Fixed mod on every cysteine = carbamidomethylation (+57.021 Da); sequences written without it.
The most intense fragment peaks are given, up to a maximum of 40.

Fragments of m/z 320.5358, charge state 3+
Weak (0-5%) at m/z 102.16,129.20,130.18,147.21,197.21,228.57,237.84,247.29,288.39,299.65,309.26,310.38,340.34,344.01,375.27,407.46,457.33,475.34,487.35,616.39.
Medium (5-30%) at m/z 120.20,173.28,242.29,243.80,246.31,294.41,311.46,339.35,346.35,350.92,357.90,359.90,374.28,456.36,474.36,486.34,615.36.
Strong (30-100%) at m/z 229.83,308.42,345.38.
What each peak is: y1 +K (147.21), y2 +V (246.31), y3 +V (345.38), y3++ (173.28), y4 +E (474.36), y4++ (237.84), y6++ +PF (359.90), b2 +KI (242.29), b3 +P (339.35), b4 +F (486.34), b4++ (243.80), b5 +E (615.36), b5++ (308.42), b6++ +V (357.90), y1-H2O (129.20), y1-NH3 (130.18), y4-H2O (456.36), y6-H2O++ (350.92), immonium F (120.20), y4 iso1 (475.34), b4 iso1 (487.35), b5 iso1 (616.39)
Assignment: KIPFEVVK
Probability: 99%
Other candidates: none
Modified residues: none | Molecular formula: C47H78N10O11 | Monoisotopic mass: 958.5852 Da | Cleavages seen: 6 of 7 | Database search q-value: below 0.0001 | Species: Magallana gigas | Observed mass: 958.586 Da | Residues whose order the peaks leave open: K1-I2

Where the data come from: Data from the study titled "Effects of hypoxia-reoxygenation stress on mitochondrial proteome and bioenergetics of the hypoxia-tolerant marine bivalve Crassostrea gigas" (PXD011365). Sample: Magallana gigas. Recorded for this sample: material: gill mitochondria; extract: phosphoprotein-enriched mitochondrial proteins. Digested with trypsin. Fragment masses are of low resolution, good to about 0.5 m/z.